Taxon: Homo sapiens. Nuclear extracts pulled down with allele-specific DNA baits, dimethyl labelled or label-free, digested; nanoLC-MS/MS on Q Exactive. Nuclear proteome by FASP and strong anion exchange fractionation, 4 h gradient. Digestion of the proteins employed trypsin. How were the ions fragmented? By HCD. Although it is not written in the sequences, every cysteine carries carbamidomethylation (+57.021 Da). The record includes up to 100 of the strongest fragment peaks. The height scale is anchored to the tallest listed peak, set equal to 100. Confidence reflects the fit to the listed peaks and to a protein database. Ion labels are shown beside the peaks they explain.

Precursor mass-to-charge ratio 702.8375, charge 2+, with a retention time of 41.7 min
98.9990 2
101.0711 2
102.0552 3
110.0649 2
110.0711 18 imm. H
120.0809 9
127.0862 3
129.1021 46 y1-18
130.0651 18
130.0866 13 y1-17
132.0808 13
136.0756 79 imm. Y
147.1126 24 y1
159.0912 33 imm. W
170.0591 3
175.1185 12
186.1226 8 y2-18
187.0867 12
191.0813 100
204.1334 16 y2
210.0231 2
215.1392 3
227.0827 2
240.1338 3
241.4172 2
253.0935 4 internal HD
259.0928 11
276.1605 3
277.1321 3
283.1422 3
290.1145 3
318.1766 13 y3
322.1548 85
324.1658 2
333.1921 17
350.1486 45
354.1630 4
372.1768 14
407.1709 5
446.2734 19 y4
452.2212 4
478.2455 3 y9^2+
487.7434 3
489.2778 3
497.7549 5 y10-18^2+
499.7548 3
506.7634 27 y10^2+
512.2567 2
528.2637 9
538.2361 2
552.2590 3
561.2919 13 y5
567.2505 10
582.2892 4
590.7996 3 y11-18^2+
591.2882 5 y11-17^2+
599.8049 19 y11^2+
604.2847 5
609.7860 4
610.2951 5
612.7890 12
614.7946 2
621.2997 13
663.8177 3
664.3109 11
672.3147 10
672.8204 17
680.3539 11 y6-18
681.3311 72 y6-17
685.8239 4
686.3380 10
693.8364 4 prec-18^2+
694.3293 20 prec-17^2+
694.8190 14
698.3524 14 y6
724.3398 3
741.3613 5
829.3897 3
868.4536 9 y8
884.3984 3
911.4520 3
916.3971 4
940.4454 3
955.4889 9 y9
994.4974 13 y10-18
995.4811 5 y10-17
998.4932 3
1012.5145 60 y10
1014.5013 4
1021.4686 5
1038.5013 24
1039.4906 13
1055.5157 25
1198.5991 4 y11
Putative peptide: (carb)-YWGSGLHDKNGK
Reliability: 0.99
Modified residues: carbamylation on the N-terminus
Formula: C62H89N19O19
Calculated monoisotopic mass: 1403.6582 Da
Bonds covered: 10 of 11
Organism: Homo sapiens